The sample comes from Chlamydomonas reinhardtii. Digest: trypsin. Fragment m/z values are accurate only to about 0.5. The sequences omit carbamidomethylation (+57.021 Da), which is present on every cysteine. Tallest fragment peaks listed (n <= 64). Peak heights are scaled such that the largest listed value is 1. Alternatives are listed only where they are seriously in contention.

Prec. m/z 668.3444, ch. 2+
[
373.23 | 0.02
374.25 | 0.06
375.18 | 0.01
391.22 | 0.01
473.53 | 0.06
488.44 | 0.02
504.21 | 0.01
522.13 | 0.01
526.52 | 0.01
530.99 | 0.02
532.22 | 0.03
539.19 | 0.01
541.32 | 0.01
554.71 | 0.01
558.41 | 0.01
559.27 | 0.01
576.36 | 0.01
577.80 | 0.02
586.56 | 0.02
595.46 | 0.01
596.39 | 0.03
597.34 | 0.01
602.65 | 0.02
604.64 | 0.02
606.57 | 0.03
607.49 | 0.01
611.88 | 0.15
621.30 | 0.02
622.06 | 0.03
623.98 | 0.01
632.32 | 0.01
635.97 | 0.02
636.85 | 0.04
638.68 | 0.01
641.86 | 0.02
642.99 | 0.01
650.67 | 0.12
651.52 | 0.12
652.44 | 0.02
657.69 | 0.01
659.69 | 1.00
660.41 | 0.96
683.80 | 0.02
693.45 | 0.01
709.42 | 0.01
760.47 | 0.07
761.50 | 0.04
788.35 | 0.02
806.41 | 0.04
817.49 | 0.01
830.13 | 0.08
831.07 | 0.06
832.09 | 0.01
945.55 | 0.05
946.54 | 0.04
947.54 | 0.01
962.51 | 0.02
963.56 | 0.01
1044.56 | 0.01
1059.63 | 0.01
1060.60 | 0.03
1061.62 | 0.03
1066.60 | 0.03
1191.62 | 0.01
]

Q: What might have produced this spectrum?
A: QFDGKGTLDNIK
Probability correct: 0.99

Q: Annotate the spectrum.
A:
373.23 → b_3-H2O
530.99 → y_10 2+
659.69 → p-H2O 2+
760.47 → y_7
761.50 → y_7 iso1
962.51 → b_9
963.56 → b_9 iso1
1060.60 → y_10

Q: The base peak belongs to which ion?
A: You are looking at p-H2O 2+ at m/z 659.69, which corresponds to the whole peptide after loss of water.

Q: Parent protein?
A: Uncharacterized protein (CHLRE_09g396213v5, A8J0E4), residues 178 to 189.

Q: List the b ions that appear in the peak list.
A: b9.